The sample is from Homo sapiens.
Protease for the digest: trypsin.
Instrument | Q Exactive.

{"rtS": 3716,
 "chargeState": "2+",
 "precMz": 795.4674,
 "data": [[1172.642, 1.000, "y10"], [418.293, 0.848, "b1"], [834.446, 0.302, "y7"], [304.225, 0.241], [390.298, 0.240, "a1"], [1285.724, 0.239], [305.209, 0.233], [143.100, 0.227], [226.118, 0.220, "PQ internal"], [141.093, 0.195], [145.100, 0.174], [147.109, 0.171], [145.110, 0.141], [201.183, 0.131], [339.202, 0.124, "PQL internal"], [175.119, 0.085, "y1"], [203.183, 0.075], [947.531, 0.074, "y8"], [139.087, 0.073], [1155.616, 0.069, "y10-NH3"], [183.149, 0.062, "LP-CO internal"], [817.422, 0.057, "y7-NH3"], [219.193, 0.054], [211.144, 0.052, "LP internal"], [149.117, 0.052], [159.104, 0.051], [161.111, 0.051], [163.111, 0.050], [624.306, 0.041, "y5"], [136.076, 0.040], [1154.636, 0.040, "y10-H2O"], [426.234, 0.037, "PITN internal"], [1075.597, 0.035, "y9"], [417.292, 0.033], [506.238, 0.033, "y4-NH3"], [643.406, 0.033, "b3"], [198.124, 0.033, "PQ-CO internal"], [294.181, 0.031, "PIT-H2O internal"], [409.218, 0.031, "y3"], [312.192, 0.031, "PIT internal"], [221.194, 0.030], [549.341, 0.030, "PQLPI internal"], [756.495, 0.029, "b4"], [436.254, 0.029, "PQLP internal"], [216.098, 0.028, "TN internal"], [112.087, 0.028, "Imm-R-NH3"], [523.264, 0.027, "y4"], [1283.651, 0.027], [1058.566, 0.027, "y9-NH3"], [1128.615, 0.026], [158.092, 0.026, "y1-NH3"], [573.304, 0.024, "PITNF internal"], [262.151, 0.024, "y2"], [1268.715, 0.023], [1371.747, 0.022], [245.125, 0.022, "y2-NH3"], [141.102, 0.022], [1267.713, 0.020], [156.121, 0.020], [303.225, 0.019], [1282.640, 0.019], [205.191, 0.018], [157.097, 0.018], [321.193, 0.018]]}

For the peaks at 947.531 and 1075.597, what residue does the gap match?
With a residue mass of 128.059, glutamine (Q) matches the gap of 128.066.

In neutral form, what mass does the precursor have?
1588.920 Da, i.e. (m/z − 1.00728) × 2.

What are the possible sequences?
(itraq8)-LPQLPITNFSR
Est. probability: 99%